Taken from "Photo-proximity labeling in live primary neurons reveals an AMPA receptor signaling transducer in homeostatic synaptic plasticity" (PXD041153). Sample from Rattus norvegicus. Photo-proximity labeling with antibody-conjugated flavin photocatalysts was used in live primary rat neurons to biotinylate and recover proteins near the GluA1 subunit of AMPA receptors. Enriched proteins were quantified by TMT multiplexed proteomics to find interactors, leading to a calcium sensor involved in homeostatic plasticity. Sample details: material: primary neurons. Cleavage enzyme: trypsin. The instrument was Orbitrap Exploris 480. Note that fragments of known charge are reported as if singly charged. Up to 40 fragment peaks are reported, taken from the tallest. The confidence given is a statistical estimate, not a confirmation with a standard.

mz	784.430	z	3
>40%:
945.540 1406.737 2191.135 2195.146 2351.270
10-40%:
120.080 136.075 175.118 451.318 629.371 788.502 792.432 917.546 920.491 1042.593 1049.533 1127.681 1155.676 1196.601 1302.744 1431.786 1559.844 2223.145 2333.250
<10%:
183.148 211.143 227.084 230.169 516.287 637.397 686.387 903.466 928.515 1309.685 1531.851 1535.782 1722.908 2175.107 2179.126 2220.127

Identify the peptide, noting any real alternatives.
[TMTpro]-RQNLEPLFEQYINNLR
Confidence: 99%

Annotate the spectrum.
120.08 → immonium F
136.08 → immonium Y
175.12 → y1
183.15 → internal-PL-CO
211.14 → internal-PL
516.29 → y4
629.37 → y5
686.39 → b3-NH3
792.43 → y6
903.47 → y7-NH3
917.55 → a5
920.49 → y7
928.52 → b5-NH3
945.54 → b5
1042.59 → b6
1049.53 → y8
1127.68 → a7
1155.68 → b7
1196.60 → y9
1302.74 → b8
1309.69 → y10
1406.74 → y11
1431.79 → b9
1531.85 → a10
1535.78 → y12
1559.84 → b10
1722.91 → b11
2351.27 → precursor